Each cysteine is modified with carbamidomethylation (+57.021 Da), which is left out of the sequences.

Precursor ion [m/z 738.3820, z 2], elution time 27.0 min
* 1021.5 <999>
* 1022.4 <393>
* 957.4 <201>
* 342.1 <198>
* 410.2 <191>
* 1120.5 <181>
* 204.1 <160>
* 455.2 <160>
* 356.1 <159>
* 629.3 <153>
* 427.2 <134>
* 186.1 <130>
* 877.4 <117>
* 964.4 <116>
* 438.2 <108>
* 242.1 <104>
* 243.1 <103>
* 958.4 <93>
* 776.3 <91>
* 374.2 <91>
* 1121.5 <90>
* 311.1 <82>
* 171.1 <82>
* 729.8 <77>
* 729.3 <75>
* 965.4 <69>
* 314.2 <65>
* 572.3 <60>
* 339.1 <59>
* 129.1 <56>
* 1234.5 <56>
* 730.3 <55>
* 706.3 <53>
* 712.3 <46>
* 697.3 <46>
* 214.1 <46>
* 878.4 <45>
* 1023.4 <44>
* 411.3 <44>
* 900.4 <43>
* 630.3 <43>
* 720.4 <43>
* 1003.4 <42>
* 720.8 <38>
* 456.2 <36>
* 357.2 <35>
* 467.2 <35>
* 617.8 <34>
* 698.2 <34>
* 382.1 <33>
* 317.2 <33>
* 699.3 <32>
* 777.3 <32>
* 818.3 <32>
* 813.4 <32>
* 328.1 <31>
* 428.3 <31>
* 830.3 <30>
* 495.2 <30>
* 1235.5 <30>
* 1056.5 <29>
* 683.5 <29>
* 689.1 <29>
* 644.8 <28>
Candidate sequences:
* IGANVGSTM[Oxidation]GPTGLGK: 99%
Modified residues: oxidation on M9
Elemental formula: C61H106N18O22S
Calculated monoisotopic mass: 1474.7450 Da
Mass error: +3.0 ppm
Matched intensity: 69%
Cleavages seen: 12 of 15
Measured neutral mass: 1474.749 Da
Residues the ladder does not order: I1-G2, P11-T12, G15-K16
Peak labels: 1021.5 is y11+ | 1022.4 is y11+ iso1 | 1120.5 is y12+ | 204.1 is y2+ | 455.2 is b5+ | 356.1 is b4+ | 629.3 is y7+ | 427.2 is a5+ | 186.1 is y2-H2O+ | 877.4 is y9+ | 964.4 is y10+ | 438.2 is b5-NH3+ | 242.1 is b3+ | 776.3 is y8+ | 374.2 is y4+ | 1121.5 is y12+ iso1 | 171.1 is b2+ | 729.3 is precursor-H2O++ | 965.4 is y10+ iso1 | 572.3 is y6+ | 339.1 is b4-NH3+ | 129.1 is y1-H2O+ | 1234.5 is y13+ | 214.1 is a3+ | 878.4 is y9+ iso1 | 630.3 is y7+ iso1 | 1003.4 is y11-H2O+ | 456.2 is b5+ iso1 | 617.8 is y13++ | 317.2 is y3+ | 777.3 is y8+ iso1 | 328.1 is a4+ | 830.3 is b9-NH3+ | 495.2 is b6-NH3+ | 1235.5 is y13+ iso1

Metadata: Proteolysis was carried out with trypsin. Spectra were acquired by HCD fragmentation; the instrument was Orbitrap Fusion. Fragments were measured at unit resolution, so match them within 0.5 m/z.